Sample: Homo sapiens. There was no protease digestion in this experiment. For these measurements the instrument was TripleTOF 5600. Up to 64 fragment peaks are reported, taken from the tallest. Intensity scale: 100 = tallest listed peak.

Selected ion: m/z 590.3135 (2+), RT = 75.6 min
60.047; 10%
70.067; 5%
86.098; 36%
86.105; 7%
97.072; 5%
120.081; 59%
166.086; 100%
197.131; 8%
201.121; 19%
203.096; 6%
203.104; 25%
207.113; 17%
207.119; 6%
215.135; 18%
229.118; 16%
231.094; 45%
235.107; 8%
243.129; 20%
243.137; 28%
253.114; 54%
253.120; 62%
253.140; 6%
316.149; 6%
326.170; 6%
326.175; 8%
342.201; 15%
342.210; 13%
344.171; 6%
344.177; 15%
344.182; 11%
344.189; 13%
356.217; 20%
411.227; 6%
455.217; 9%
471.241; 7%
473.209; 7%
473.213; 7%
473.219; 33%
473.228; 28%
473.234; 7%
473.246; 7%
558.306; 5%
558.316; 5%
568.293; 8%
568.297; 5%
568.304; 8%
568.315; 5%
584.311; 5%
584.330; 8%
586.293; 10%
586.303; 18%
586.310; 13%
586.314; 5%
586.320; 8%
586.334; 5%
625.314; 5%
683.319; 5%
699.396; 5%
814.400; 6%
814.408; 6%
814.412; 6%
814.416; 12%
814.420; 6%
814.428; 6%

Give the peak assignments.
166.086,y1 +F
253.120,y2 +S
231.094,b2 +TE
344.182,b3 +L
473.228,b4 +E
586.310,b5 +I
699.396,b6 +L
814.420,b7 +D
235.107,y2-H2O
326.170,b3-H2O
455.217,b4-H2O
568.297,b5-H2O
203.104,a2
558.316,a5
229.118,LD internal
316.149,DIS internal
342.201,ILD internal
356.217,LEI internal
86.098,immonium L/I
120.081,immonium F

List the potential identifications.
TELEILDISF
Certainty: 99%